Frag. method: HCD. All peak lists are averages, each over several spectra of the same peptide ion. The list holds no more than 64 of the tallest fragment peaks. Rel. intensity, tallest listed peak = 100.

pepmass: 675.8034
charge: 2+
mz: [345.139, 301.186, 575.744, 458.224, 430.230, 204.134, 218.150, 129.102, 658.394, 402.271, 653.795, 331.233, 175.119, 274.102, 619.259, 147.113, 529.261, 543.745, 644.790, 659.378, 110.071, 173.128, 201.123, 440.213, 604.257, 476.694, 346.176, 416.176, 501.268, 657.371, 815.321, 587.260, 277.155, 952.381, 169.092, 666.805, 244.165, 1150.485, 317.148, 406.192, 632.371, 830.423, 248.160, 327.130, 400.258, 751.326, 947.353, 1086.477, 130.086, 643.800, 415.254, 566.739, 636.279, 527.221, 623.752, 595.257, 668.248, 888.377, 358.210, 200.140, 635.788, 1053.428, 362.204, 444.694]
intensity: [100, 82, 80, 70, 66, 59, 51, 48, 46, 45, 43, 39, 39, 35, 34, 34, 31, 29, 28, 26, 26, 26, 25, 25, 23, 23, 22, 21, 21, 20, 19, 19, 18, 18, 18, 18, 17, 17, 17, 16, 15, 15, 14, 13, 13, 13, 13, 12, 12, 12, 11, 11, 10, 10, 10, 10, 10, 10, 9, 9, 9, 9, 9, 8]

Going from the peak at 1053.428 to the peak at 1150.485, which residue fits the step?
They sit 97.057 apart, and that matches proline (P) (residue mass 97.053).

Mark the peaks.
147.113: y1 +K
204.134: y2 +G
406.192: y4 +SD
668.248: y6 +M[+15.9949]D
815.321: y7 +F
952.381: y8 +H
476.694: y8 2+
1053.428: y9 +T
527.221: y9 2+
1150.485: y10 +P
575.744: y10 2+
619.259: y11 2+ +S
201.123: b2 +IS
129.102: y1-H2O
130.086: y1-NH3
604.257: y6-CH4SO
751.326: y7-CH4SO
888.377: y8-CH4SO
444.694: y8-CH4SO 2+
1086.477: y10-CH4SO
543.745: y10-CH4SO 2+
566.739: y10-H2O 2+
587.260: y11-CH4SO 2+
173.128: a2
643.800: prec-CH4SO 2+
110.071: imm H

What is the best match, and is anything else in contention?
ISPTHFM[+15.9949]DSDGK, confident, 99%